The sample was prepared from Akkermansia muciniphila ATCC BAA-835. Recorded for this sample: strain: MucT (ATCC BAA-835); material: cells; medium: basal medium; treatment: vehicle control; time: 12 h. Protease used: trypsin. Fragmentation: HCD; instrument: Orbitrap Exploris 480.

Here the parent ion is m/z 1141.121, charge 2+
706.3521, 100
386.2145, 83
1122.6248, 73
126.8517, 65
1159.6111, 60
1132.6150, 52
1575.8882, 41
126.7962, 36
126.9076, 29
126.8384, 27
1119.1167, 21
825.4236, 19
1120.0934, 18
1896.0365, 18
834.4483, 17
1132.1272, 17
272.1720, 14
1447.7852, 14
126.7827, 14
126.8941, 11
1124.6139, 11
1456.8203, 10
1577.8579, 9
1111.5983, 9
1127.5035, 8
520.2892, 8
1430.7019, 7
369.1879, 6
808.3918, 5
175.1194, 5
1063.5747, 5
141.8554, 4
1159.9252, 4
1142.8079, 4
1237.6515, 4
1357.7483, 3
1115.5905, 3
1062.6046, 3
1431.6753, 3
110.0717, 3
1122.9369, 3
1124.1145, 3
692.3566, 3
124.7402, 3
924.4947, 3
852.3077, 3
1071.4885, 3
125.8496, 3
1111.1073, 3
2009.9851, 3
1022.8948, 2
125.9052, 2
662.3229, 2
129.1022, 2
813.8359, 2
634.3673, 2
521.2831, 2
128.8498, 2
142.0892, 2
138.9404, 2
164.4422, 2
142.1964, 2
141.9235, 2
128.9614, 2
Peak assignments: 175.1194 y1 +R | 272.1720 y2 +P | 386.2145 y3 +N | 825.4236 y7 | 924.4947 y8 +V | 1122.6248 y10 +VV | 1237.6515 y11 +D | 1447.7852 y13 +PL | 1575.8882 y14 +K | 520.2892 b4 | 706.3521 b6 +AD | 834.4483 b7 +K | 1159.6111 b10 +PLD | 1357.7483 b12 +VV | 1456.8203 b13 +V | 1896.0365 b17 | 369.1879 y3-NH3 | 808.3918 y7-NH3 | 1132.6150 parent-NH3^2
Peptide matches: {"TVYRADKPLDVVVPNLDNPR": "almost certain, 99%"}
Monoisotopic mass: 2280.2226 Da; Matched intensity: 59%; Bonds covered: 10 of 19; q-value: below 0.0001; Protein match: Hyalurononglucosaminidase (Amuc_0052, B2ULA9); Protein positions: 865-884; Observed mass: 2280.227 Da